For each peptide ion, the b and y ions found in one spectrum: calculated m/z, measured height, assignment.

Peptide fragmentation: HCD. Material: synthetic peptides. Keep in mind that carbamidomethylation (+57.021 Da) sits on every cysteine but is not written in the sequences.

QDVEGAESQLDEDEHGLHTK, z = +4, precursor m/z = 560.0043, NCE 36
147.113 100 y1
244.093 40 b2
248.160 59 y2
343.161 12 b3
346.696 7 y6^2
385.219 23 y3
411.217 11 y7^2
468.730 8 y8^2
472.204 28 b4
529.225 23 b5
533.252 15 y9^2
555.325 67 y5
590.765 87 y10^2
600.262 14 b6
647.307 80 y11^2
692.384 36 y6
729.305 15 b7
754.852 10 y13^2
821.426 13 y7
936.453 29 y8
1065.496 9 y9
1180.523 11 y10

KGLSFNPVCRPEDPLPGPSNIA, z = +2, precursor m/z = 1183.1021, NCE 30
299.208 3 b3
386.240 3 b4
501.267 7 y5
533.308 6 b5
558.288 2 y6
647.351 9 b6
655.341 100 y7
744.404 2 b7
750.867 5 b13^2
768.425 2 y8
799.393 1 b14^2
843.472 4 b8
855.935 6 b15^2
865.478 25 y9
904.462 3 b16^2
932.972 4 b17^2
980.505 2 y10
1003.503 2 b9
1025.015 4 b19^2
1082.036 18 b20^2
1138.578 20 b21^2
1159.604 6 b10
1206.600 2 y12
1362.701 2 y13
1500.726 11 b13
1522.732 1 y14
1710.863 1 b15

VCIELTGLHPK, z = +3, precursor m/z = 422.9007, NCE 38
147.113 18 y1
191.116 2 y3^2
244.166 95 y2
260.106 100 b2
276.169 3 y5^2
326.692 4 y6^2
373.190 30 b3
381.224 65 y3
494.309 18 y4
502.233 17 b4
504.298 6 y9^2
551.330 43 y5
615.317 5 b5
652.378 35 y6
765.462 14 y7
894.504 14 y8

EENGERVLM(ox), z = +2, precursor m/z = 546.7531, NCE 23
166.053 100 y1
259.092 19 b2
279.137 42 y2
360.689 1 y6^2
373.135 3 b3
378.206 6 y3
407.688 1 b7^2
417.711 19 y7^2
430.157 1 b4
464.230 3 b8^2
482.232 4 y8^2
534.307 25 y4
559.199 1 b5
663.349 11 y5
715.301 3 b6
720.371 29 y6
814.369 13 b7
834.414 41 y7
927.453 29 b8
963.456 1 y8

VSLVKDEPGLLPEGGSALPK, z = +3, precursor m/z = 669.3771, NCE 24
147.113 3 y1
187.108 3 b2
244.166 13 y2
300.192 2 b3
399.260 2 b4
428.232 100 y9^2
463.253 3 b9^2
484.774 11 y10^2
519.795 20 b10^2
576.337 6 b11^2
629.362 8 y7
740.388 2 y15^2
758.404 6 y8
771.425 4 b7
825.441 2 b17^2
853.970 2 y17^2
855.457 78 y9
910.512 2 y18^2
925.499 16 b9
968.541 4 y10
1038.583 34 b10
1151.667 23 b11

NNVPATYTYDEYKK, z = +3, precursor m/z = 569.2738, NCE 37
147.113 12 y1
219.639 1 y3^2
229.093 100 b2
275.208 19 y2
328.162 27 b3
341.674 1 y5^2
423.206 2 y6^2
425.214 1 b4
438.271 17 y3
473.729 2 y7^2
496.251 1 b5
555.261 4 y8^2
567.314 16 y4
605.785 4 y9^2
641.304 3 y10^2
682.341 19 y5
689.830 11 y11^2
739.364 1 y12^2
845.404 20 y6
946.452 29 y7
1109.515 16 y8
1210.563 22 y9
1281.600 15 y10
1378.652 2 y11

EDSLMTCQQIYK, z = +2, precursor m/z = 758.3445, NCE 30
147.113 18 y1
245.077 15 b2
310.176 31 y2
332.109 31 b3
423.260 13 y3
445.193 6 b4
470.731 1 y7^2
536.252 2 y8^2
551.319 12 y4
679.377 12 y5
839.408 35 y6
940.456 100 y7
1071.496 73 y8
1093.429 1 b9
1184.580 12 y9
1271.612 9 y10

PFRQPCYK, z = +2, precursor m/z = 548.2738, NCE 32
147.113 86 y1
245.128 16 b2
265.148 10 b4^2
310.176 80 y2
313.674 10 b5^2
393.689 92 b6^2
401.230 46 b3
426.213 4 y6^2
470.207 20 y3
475.221 23 b7^2
499.747 29 y7^2
529.288 58 b4
567.260 49 y4
626.341 12 b5
786.372 100 b6
851.419 44 y6
949.435 67 b7
998.488 64 y7

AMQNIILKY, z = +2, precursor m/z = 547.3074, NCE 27
182.081 46 y1
203.085 38 b2
310.176 100 y2
331.143 17 b3
423.260 44 y3
445.186 18 b4
446.269 26 y7^2
456.770 2 b8^2
511.789 17 y8^2
536.344 42 y4
558.270 35 b5
649.428 14 y5
671.354 23 b6
763.471 39 y6
784.439 14 b7
891.530 65 y7
912.534 2 b8
1022.570 3 y8

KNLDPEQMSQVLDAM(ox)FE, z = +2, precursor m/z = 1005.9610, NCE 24
148.060 3 y1
243.145 3 b2
295.129 49 y2
356.229 11 b3
442.164 47 y3
471.256 72 b4
513.201 18 y4
628.228 22 y5
635.808 15 b11^2
692.350 6 b12^2
697.352 18 b6
741.312 35 y6
749.864 19 b13^2
785.383 53 b14^2
825.410 20 b7
840.381 19 y7
858.900 100 b15^2
932.434 52 b16^2
956.451 31 b8
968.439 6 y8
1043.483 11 b9
1055.471 10 y9
1171.541 20 b10
1186.512 4 y10
1270.610 34 b11
1314.570 4 y11
1383.694 24 b12
1540.666 4 y13
1569.758 4 b14

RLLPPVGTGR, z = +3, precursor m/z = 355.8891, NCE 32
167.098 1 y3^2
175.119 5 y1
192.142 1 b3^2
232.140 2 y2
240.668 4 b4^2
270.192 8 b2
289.195 1 b5^2
293.669 1 y6^2
333.188 2 y3
342.195 1 y7^2
383.277 100 b3
390.210 37 y4
480.329 4 b4
489.278 13 y5
586.331 13 y6
733.472 1 b7

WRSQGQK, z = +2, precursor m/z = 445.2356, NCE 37
147.113 100 y1
275.171 21 y2
308.154 8 b5^2
343.188 6 b2
558.278 7 b4
615.300 34 b5
743.358 8 b6